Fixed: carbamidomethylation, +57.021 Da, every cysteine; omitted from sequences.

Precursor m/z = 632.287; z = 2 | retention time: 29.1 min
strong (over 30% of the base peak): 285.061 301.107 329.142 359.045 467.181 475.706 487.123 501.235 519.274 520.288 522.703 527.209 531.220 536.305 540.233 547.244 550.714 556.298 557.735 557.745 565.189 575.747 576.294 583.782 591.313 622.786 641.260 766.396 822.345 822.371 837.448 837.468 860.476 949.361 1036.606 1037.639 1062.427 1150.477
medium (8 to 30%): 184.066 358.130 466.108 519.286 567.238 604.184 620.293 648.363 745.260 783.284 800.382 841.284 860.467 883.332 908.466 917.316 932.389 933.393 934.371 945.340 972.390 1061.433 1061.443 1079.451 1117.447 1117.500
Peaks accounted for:
  822.345 y6
  475.706 y7^2 +Q
  1079.451 y8 +E
  540.233 y8^2
  1150.477 y9 +A
  575.747 y9^2
  1117.447 b9
  932.389 y7-H2O
  933.393 y7-NH3
  1061.433 y8-H2O
  1062.427 y8-NH3
  531.220 y8-H2O^2
  567.238 y9-NH3^2
  487.123 int QY(+79.97)D
First choice: LAEQY(+79.97)DAFVK, probability 99%
Monoisotopic mass: 1262.5584 Da
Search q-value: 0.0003
Neutral mass: 1262.559 Da

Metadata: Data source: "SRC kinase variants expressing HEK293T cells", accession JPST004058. Sample species: Homo sapiens. The sample: strain: HEK293T; material: cell lysate; extract: TiO2 phosphopeptide enrichment. Proteins were digested with trypsin.